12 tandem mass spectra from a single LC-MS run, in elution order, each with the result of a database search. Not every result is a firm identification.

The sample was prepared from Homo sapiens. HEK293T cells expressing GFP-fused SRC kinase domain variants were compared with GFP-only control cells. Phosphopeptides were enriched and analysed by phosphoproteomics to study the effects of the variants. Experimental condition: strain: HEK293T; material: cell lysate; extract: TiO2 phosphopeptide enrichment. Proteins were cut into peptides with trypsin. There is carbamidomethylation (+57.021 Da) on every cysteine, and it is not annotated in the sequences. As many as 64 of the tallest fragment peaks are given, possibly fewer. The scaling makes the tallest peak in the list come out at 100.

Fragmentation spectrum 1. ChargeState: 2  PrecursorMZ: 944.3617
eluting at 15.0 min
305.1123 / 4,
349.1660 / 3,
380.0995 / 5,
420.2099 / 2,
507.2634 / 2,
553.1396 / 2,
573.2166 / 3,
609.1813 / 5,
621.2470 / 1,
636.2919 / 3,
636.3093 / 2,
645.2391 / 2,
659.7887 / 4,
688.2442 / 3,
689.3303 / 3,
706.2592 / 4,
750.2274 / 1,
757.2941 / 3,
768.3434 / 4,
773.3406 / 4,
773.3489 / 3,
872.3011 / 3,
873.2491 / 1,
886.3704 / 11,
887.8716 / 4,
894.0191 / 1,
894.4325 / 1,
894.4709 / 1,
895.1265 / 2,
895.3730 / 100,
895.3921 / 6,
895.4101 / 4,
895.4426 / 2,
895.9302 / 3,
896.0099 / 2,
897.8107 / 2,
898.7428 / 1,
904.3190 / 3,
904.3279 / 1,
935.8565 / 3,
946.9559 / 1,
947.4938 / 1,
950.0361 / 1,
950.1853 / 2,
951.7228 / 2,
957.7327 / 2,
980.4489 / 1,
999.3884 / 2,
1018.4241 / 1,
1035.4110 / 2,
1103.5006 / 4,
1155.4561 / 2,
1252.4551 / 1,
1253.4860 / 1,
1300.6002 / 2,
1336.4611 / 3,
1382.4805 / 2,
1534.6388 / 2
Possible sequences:
* GSETDTDS[+79.9663]EIHESASDK, 75%
* GS[+79.9663]ETDTDSEIHESASDK, 10%
* GSETDT[+79.9663]DSEIHESASDK, 10%
Source protein: Protein PRRC2C (PRRC2C, Q9Y520)
Marked peaks (best match):
895.3730 parent-H3PO4 2+
773.3406 y(7)
706.2592 b(7)
688.2442 b(7)-H2O
573.2166 b(6)-H2O
349.1660 y(3)
757.2941 y(13) 2+
636.2919 y(6)
904.3190 b(9)-H3PO4
935.8565 parent-NH3 2+
420.2099 y(4)
873.2491 b(8)
1252.4551 b(11)

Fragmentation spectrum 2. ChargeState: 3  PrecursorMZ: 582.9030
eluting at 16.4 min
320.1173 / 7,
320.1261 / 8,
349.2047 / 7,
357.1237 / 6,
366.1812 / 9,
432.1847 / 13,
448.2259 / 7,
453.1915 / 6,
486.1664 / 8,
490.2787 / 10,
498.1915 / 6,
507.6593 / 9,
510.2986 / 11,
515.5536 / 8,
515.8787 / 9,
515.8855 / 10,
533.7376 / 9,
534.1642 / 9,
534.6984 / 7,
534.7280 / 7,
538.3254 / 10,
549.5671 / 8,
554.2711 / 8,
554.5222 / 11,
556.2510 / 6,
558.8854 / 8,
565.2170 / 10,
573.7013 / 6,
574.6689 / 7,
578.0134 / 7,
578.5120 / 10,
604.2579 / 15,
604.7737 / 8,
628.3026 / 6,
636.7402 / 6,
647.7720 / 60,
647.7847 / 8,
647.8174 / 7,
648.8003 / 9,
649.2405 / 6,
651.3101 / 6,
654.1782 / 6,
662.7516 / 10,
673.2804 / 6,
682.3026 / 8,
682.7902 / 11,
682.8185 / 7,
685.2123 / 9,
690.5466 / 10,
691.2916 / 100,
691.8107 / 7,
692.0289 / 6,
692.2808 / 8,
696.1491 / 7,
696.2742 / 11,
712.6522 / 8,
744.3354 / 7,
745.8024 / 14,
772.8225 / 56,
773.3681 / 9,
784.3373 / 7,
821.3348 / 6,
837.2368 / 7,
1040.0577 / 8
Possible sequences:
* DSYSSSRSDLY[+79.9663]SSGR, 90%
Chemical formula: C67H104N21O32P
Source protein: RNA-binding motif protein, X chromosome (RBMX, P38159)
Marked peaks:
691.2916 y(12) 2+
647.7720 y(11) 2+
772.8225 y(13) 2+
604.2579 y(10) 2+
515.8855 y(13) 3+ isotope
515.5536 y(13) 3+
649.2405 y(5)

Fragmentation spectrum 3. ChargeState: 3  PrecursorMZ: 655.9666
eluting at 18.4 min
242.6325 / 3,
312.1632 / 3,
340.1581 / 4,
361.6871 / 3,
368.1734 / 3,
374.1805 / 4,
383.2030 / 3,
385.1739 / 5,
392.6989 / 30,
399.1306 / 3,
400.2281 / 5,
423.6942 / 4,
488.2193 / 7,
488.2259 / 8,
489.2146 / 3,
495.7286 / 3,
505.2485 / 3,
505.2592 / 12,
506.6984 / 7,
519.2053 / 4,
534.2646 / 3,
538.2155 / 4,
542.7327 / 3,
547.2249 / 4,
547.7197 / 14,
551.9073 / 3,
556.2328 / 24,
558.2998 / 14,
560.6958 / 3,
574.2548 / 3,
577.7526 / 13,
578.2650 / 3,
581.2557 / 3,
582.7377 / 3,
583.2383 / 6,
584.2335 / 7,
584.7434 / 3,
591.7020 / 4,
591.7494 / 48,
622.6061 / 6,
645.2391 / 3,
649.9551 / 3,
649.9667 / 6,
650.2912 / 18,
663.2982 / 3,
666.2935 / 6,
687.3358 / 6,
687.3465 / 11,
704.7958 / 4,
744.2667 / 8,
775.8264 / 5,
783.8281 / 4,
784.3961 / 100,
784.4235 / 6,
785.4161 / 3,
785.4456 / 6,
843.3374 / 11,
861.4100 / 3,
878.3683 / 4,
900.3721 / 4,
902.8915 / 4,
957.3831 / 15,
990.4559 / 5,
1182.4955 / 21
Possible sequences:
* TY[+79.9663]RENVGGPGAPEGTPAGR, 99%
Chemical formula: C79H125N26O31P
Source protein: BRD4-interacting chromatin-remodeling complex-associated protein (BICRA, Q9NZM4)
Marked peaks:
784.3961 y(8)
591.7494 b(11) 2+
392.6989 y(8) 2+
556.2328 b(10) 2+
1182.4955 b(11)
650.2912 parent-NH3 3+
957.3831 b(8)
547.7197 b(10)-NH3 2+
558.2998 y(6)
505.2592 y(11) 2+
687.3465 y(7)
843.3374 b(6)
744.2667 b(5)
583.2383 b(11)-NH3 2+
649.9667 parent-H2O 3+
400.2281 y(4)
385.1739 internal PEGT
900.3721 b(7)
783.8281 b(15) 2+
704.7958 b(13) 2+
547.2249 b(10)-H2O 2+
519.2053 b(9)-NH3 2+
383.2030 y(4)-NH3
582.7377 b(11)-H2O 2+
242.6325 y(5)-NH3 2+

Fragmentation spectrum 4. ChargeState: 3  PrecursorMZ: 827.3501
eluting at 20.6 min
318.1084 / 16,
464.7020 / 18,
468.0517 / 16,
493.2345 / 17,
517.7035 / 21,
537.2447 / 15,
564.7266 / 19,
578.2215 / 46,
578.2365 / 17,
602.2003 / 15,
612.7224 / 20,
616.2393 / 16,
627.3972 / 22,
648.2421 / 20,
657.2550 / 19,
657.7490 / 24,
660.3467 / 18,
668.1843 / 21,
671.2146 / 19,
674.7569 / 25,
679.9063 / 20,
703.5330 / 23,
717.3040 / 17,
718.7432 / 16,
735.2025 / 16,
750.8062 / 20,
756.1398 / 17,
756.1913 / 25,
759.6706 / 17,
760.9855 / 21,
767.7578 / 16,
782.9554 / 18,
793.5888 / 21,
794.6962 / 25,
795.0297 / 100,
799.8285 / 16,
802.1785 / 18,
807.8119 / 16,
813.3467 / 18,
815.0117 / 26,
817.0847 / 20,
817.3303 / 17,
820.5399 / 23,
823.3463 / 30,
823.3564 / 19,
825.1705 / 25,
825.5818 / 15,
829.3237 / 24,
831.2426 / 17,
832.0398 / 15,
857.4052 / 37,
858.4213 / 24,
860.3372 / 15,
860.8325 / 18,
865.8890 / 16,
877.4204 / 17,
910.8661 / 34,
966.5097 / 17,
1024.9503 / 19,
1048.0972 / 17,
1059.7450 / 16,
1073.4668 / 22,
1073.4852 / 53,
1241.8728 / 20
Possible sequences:
* DKTESVTSGPMSPEGS[+79.9663]PSKS[+79.9663]PSK, 15%
* DKTESVTSGPMSPEGSPS[+79.9663]KS[+79.9663]PSK, 10%
* DKTESVTSGPMSPEGSPSKS[+79.9663]PS[+79.9663]K, 10%
* DKTESVTSGPMSPEGS[+79.9663]PS[+79.9663]KSPSK, 5%
Marked peaks (best match):
910.8661 y(17) 2+
794.6962 parent-H3PO4 3+
517.7035 y(9) 2+
860.8325 y(16) 2+ isotope
493.2345 b(10)-NH3 2+
807.8119 y(15)-H2O 2+
860.3372 y(16) 2+

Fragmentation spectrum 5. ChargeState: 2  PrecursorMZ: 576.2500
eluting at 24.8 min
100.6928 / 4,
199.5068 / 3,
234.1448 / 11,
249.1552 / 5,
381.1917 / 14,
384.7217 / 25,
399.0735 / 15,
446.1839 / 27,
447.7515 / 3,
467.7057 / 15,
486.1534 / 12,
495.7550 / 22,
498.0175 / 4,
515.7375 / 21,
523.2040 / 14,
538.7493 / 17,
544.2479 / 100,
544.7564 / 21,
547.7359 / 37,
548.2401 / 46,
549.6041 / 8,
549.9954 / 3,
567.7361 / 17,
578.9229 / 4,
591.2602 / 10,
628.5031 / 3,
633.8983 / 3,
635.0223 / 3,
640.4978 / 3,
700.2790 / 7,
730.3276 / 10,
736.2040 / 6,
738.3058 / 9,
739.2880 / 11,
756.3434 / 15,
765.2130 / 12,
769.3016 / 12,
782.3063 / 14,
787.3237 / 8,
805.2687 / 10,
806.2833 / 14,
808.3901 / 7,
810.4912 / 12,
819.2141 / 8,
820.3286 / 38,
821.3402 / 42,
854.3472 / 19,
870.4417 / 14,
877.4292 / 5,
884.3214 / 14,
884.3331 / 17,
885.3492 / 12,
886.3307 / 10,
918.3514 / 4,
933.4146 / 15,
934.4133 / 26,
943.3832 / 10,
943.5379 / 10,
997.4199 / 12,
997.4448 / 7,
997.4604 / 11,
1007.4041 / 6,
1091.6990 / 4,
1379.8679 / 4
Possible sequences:
* GPLM[+15.9949]M[+15.9949]Y[+79.9663]ISK, 90%
Chemical formula: C47H79N10O17PS2
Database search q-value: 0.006
Source protein: Elongation factor 2 (EEF2, P13639)
Marked peaks:
544.2479 parent-CH4SO 2+
548.2401 y(8) 2+ isotope
820.3286 y(6)-CH4SO
547.7359 y(8) 2+
515.7375 y(8)-CH4SO 2+
567.7361 parent-NH3 2+
884.3331 y(6)
933.4146 y(7)-CH4SO
997.4199 y(7)
234.1448 y(2)
805.2687 b(6)
918.3514 b(7)

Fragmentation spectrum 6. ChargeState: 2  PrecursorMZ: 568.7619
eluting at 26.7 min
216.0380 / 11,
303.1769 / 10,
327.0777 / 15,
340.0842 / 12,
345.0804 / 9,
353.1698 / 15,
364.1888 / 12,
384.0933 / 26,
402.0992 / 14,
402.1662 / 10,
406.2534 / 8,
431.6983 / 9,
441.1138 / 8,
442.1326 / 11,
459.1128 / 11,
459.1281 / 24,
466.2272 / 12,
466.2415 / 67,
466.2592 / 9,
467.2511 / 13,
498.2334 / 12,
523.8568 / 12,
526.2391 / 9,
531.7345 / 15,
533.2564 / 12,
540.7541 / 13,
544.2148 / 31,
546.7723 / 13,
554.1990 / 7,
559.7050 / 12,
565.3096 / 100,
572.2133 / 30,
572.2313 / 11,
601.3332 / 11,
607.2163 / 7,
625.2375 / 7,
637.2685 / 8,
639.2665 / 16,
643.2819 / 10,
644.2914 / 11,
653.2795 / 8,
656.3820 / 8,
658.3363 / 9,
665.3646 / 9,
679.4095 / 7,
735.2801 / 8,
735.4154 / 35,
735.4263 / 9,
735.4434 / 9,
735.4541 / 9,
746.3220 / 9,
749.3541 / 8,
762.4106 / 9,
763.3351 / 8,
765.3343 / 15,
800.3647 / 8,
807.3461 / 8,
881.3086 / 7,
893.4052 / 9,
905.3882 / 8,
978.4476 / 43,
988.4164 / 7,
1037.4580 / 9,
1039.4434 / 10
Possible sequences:
* GTY[+79.9663]GIVYAGR, 99%
Chemical formula: C48H74N13O17P
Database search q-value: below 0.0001
Marked peaks:
565.3096 y(5)
466.2415 y(4)
978.4476 y(8)
735.4154 y(7)
544.2148 a(5)
572.2133 b(5)
384.0933 b(3)-H2O
459.1281 b(4)
531.7345 y(9)-NH3 2+
303.1769 y(3)
441.1138 b(4)-H2O
905.3882 b(8)
554.1990 b(5)-H2O

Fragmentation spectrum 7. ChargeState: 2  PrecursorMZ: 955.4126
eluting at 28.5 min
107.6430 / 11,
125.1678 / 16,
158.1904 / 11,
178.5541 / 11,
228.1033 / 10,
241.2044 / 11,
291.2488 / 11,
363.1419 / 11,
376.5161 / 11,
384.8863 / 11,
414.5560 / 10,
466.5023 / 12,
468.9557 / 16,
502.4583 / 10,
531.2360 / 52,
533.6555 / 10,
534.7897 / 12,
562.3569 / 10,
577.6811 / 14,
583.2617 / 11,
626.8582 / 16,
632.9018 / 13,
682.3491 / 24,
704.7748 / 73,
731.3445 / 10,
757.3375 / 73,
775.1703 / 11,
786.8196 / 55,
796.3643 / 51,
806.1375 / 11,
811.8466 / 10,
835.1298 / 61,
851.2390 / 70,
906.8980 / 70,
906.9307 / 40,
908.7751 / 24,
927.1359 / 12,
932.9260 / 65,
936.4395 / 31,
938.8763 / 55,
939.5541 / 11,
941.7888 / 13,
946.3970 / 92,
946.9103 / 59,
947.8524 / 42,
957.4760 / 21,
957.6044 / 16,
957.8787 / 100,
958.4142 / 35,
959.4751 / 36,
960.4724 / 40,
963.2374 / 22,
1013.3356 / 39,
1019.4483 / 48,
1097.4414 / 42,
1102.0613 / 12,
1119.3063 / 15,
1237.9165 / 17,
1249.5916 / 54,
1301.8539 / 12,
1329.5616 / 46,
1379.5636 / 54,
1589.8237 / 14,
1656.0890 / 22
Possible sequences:
* YFDRVDENNPEY[+79.9663]LR, 60%
Marked peaks:
946.3970 parent-H2O 2+
757.3375 y(5)
946.9103 parent-NH3 2+
1379.5636 b(11)
531.2360 y(3)
796.3643 b(6)
1097.4414 y(8)-NH3

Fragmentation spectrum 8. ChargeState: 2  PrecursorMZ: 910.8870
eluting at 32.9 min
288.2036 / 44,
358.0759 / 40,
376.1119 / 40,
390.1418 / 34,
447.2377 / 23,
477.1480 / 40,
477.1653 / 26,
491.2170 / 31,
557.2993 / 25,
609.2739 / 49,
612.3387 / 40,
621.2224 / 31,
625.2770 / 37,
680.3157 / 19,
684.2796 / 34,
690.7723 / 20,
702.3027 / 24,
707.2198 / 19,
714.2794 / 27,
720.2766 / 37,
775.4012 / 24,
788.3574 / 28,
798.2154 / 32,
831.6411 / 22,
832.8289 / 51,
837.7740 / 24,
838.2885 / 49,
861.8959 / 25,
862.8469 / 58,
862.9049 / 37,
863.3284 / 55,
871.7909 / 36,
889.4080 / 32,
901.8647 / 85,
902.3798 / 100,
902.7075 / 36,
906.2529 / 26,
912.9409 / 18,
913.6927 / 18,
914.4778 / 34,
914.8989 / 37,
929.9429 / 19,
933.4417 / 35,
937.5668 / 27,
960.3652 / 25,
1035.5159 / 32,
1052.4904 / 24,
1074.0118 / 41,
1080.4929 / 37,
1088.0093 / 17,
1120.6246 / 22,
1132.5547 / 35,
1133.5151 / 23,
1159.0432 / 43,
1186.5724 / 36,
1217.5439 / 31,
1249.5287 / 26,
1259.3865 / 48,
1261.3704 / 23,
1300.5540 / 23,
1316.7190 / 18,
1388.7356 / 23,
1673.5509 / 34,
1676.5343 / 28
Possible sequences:
* GY[+79.9663]GFVHFETQEAAER, 90%
Chemical formula: C78H110N21O28P
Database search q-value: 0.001
Source protein: Polyadenylate-binding protein 1 (PABPC1, P11940)
Marked peaks:
902.3798 parent-NH3 2+
901.8647 parent-H2O 2+
609.2739 y(10) 2+
358.0759 b(3)
1080.4929 y(9)
1217.5439 y(10)
861.8959 parent-H3PO4 2+

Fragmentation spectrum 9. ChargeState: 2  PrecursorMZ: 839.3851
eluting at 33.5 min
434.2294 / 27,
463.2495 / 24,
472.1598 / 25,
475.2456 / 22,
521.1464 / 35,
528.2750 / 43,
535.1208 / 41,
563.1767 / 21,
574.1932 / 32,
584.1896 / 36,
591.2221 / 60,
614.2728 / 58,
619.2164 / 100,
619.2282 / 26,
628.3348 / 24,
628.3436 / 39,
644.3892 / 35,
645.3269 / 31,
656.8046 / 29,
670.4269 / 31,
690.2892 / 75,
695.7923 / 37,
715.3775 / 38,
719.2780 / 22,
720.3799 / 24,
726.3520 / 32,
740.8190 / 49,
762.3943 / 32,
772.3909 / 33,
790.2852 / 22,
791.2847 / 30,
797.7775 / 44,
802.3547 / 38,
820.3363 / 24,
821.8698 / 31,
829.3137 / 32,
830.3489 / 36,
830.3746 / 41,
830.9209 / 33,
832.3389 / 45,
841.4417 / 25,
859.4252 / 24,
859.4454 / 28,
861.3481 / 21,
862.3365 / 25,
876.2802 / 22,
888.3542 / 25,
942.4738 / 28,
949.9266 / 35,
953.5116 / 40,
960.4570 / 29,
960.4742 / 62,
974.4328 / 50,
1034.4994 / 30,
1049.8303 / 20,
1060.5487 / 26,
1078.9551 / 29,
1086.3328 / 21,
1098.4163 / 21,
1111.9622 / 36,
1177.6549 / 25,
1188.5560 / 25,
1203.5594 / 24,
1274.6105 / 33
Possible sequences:
* Y[+79.9663]EFVVTSGSPVAADR, 75%
* YEFVVT[+79.9663]SGSPVAADR, 10%
Source protein: Folliculin (FLCN, Q8NFG4)
Marked peaks (best match):
619.2164 b(4)
960.4742 y(10)
591.2221 a(4)
830.3746 parent-H2O 2+
628.3436 y(6)
715.3775 y(7)
772.3909 y(8)
942.4738 y(10)-H2O
888.3542 b(7)-H2O
859.4252 y(9)

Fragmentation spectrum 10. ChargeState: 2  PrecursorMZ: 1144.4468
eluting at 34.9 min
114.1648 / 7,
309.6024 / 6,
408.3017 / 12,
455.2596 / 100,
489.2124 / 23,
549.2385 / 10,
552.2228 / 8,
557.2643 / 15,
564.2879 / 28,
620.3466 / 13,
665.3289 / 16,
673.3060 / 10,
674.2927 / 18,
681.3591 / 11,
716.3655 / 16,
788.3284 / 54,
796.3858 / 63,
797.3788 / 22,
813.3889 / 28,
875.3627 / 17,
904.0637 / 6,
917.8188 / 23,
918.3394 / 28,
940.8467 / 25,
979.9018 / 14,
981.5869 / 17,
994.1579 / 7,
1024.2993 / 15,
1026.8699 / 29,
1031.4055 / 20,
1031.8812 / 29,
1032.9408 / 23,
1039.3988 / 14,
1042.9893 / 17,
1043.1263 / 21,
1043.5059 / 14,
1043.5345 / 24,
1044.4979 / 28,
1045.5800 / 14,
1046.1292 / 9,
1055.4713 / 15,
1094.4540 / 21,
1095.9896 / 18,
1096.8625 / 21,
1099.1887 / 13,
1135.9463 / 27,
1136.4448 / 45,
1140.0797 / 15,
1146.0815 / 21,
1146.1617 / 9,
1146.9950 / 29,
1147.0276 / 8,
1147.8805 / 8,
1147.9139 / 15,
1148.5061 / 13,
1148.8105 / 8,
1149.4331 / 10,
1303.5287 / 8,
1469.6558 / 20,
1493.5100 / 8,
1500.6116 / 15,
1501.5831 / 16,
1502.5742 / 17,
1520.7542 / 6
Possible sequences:
* LNINPEDGMADY[+79.9663]SDPSY[+79.9663]VK, 75%
* LNINPEDGMADYS[+79.9663]DPSY[+79.9663]VK, 15%
Source protein: Cell division cycle 5-like protein (CDC5L, Q99459)
Marked peaks (best match):
455.2596 b(4)
796.3858 b(7)
788.3284 y(6)
1136.4448 parent-NH3 2+ isotope
1135.9463 parent-NH3 2+
489.2124 y(3)
875.3627 y(7)
1055.4713 b(10)
681.3591 b(6)
673.3060 y(5)

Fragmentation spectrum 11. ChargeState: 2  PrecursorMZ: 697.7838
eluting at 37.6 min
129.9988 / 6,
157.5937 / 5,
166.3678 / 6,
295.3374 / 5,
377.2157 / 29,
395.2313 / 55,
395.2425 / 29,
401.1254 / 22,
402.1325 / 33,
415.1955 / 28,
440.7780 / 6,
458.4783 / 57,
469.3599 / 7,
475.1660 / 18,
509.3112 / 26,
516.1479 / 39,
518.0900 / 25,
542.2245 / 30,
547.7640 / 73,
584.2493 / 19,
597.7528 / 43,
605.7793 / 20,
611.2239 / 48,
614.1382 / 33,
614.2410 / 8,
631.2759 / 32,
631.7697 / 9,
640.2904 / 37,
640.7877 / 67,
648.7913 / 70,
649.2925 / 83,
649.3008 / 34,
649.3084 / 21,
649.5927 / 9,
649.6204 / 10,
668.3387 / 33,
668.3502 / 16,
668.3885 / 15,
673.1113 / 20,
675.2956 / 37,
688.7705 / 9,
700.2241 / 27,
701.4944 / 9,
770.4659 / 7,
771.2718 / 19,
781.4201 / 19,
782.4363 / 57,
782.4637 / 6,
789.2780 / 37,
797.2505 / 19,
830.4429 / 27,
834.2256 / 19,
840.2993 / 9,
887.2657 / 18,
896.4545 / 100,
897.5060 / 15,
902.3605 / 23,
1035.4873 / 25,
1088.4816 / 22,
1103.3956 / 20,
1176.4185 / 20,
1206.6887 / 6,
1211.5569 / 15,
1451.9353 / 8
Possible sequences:
* SDS[+79.9663]EDICLFTK, 65%
* S[+79.9663]DSEDICLFTK, 35%
Source protein: Ribosomal L1 domain-containing protein 1 (RSL1D1, O76021)
Marked peaks (best match):
896.4545 y(7)
649.2925 parent-H3PO4 2+ isotope
547.7640 y(9)-H3PO4 2+
648.7913 parent-H3PO4 2+
395.2313 y(3)
516.1479 b(5)-H3PO4
789.2780 b(7)-H3PO4
614.1382 b(5)
668.3387 y(5)
377.2157 y(3)-H2O
902.3605 b(8)-H3PO4
401.1254 b(4)-H3PO4
781.4201 y(6)
887.2657 b(7)
688.7705 parent-H2O 2+

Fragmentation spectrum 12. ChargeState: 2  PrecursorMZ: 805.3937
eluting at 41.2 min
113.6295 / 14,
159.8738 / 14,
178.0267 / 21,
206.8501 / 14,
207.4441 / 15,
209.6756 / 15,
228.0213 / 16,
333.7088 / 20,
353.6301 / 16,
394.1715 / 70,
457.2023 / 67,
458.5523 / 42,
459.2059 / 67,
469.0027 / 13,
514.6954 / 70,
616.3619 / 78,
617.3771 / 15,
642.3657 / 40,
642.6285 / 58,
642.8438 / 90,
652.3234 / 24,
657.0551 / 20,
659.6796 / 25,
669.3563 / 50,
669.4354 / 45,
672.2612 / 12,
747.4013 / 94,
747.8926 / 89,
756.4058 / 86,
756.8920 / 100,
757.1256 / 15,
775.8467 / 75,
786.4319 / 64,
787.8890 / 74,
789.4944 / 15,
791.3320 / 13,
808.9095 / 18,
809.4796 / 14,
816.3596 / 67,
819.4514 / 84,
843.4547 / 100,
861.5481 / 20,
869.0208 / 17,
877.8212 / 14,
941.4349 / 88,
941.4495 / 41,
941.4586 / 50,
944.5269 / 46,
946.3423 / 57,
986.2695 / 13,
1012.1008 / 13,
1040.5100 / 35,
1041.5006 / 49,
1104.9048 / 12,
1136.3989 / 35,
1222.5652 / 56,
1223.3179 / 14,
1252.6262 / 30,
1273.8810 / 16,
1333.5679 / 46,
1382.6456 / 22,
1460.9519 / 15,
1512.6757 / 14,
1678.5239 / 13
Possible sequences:
* LNNDLVGS[+79.9663]TENLLK, 65%
* LNNDLVGST[+79.9663]ENLLK, 35%
Source protein: Macoilin (MACO1, Q8N5G2)
Marked peaks (best match):
843.4547 y(8)-H3PO4
642.8438 y(12)-H3PO4 2+
941.4349 y(8)
756.4058 parent-H3PO4 2+
616.3619 y(5)
457.2023 b(4)
786.4319 y(7)-H3PO4
669.3563 b(6)
1333.5679 b(12)-NH3
1040.5100 y(9)
1252.6262 b(12)-H3PO4
652.3234 b(6)-NH3
1382.6456 y(12)